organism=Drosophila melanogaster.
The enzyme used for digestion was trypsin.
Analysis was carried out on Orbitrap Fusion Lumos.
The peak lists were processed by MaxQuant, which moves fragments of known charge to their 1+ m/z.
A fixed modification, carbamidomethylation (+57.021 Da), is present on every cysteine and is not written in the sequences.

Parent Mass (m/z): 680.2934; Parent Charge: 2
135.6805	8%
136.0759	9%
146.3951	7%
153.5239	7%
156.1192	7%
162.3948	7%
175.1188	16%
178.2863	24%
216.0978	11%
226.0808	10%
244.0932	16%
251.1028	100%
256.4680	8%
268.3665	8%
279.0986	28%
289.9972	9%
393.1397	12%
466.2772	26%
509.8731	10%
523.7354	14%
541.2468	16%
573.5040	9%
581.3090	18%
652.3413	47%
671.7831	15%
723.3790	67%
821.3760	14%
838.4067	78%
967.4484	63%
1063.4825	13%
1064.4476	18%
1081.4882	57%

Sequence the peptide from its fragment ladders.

The precursor at m/z 680.2934, charge 2+, has a neutral mass of 1358.572 Da.

y series, reading in from the C-terminus, initial value water plus a proton (19.018):
y1 175.1188: +156.1010 = R
y3 466.2772: +291.1584 = a gap that may be K + Y (this step gives no order)
y4 581.3090: +115.0318 = D
y5 652.3413: +71.0323 = A
y6 723.3790: +71.0377 = A
y7 838.4067: +115.0277 = D
y8 967.4484: +129.0417 = E
y9 1081.4882: +114.0398 = N
From the last y ion to the intact peptide (MH+): 278.09 = a gap that may be D + Y, or F + M, or M + M(+15.99) (this step gives no order)

b ions in order from the N-terminus, measured from a proton (1.007):
b2 279.0986: +278.0913 = a gap that may be D + Y, or F + M, or M + M(+15.99) (this step gives no order)
b3 393.1397: +114.0411 = N

From these steps alone: [278.0913]NEDAAD[291.1584]R.

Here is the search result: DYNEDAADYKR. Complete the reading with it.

The gap of 278.0913 is DY, calculated 278.090.
The gap of 291.1584 is YK, calculated 291.158.
Its calculated mass is 1358.574 Da, and the precursor gives 1358.572.

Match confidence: 99%
What each peak is: [(136.0759, "Imm-Y"), (175.1188, "y1"), (216.0978, "NE-CO internal"), (226.0808, "NE-H2O internal"), (244.0932, "NE internal"), (251.1028, "a2"), (279.0986, "b2"), (393.1397, "b3"), (466.2772, "y3"), (541.2468, "y9^2+"), (581.3090, "y4"), (652.3413, "y5"), (671.7831, "parent-NH3^2+"), (723.3790, "y6"), (821.3760, "y7-NH3"), (838.4067, "y7"), (967.4484, "y8"), (1063.4825, "y9-H2O"), (1081.4882, "y9")]